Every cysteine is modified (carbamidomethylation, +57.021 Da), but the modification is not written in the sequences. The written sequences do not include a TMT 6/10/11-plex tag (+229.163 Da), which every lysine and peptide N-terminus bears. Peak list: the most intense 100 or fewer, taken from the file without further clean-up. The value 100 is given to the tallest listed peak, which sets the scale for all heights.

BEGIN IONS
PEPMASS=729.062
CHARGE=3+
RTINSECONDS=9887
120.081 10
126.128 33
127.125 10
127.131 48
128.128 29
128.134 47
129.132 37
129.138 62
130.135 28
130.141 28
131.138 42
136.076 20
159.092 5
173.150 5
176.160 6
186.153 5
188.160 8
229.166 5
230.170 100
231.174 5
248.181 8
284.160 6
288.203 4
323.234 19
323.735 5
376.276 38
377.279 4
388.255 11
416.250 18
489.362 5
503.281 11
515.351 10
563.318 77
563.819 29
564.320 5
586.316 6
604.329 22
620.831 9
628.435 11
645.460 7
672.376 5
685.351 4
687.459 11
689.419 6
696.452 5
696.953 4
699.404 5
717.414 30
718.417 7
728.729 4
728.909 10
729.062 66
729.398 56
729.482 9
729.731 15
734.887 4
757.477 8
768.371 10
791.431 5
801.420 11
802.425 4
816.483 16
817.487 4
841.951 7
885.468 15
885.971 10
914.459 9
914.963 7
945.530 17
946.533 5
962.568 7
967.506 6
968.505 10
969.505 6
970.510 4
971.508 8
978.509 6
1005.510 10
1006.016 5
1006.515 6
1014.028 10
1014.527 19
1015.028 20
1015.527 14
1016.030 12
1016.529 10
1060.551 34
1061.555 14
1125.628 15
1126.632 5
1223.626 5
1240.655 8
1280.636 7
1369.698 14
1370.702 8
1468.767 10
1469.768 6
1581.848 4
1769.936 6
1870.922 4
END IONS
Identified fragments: 376.28: y1, 645.46: y3, 323.23: y3++, 962.57: y6, 1125.63: y7, 563.32: y7++, 1240.66: y8, 620.83: y8++, 1369.70: y9, 685.35: y9++, 1468.77: y10, 734.89: y10++, 1581.85: y11, 791.43: y11++, 841.95: y12++, 1769.94: y13, 885.47: y13++, 416.25: b1, 503.28: b2, 604.33: b3, 717.41: b4, 816.48: b5, 945.53: b6, 1060.55: b7, 1280.64: b9, 515.35: y2-NH3, 628.44: y3-NH3, 757.48: y4-NH3, 586.32: b3-H2O, 699.40: b4-H2O, 388.26: a1, 689.42: a4, 729.06: p+++, 136.08: Y immonium, 159.09: W immonium, 230.17: whole tag, 126.13: reporter, 127.13: reporter, 127.13: reporter, 128.13: reporter, 128.13: reporter, 129.13: reporter, 129.14: reporter, 130.14: reporter, 130.14: reporter, 131.14: reporter, 231.17: whole tag iso1, 323.74: y3++ iso1, 377.28: y1 iso1, 563.82: y7++ iso1, 564.32: y7++ iso2, 718.42: b4 iso1, 729.40: p+++ iso1, 729.73: p+++ iso2, 817.49: b5 iso1, 885.97: y13++ iso1, 946.53: b6 iso1, 1061.56: b7 iso1, 1126.63: y7 iso1, 1370.70: y9 iso1, 1469.77: y10 iso1
Putative peptide: WSTLVEDYGMELRK
Match probability: 0.99
Also possible: none close
Chemical formula: C93[13C]8H159N21[15N]2O28S
Theoretical neutral mass: 2184.1655 Da
Matched intensity: 80%
Backbone bonds with an ion: 11 of 13
Organism: Homo sapiens
Residues the ladder does not order: M10-E11, L12-R13

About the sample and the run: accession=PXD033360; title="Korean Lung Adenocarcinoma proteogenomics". Sample origin: Homo sapiens. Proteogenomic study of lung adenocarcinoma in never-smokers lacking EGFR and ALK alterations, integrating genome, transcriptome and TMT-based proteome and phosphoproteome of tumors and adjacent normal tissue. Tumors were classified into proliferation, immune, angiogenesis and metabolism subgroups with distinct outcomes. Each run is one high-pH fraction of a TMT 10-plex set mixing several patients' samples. Conditions of this sample: material: lung tissue; clinical group: never-smoker lung adenocarcinoma without EGFR or ALK alteration; extract: tryptic peptides, high-pH reversed-phase fraction, global proteome; fraction: 8. The peptides result from digestion with trypsin. The mass spectrometer used was Q Exactive, with HCD as the fragmentation method.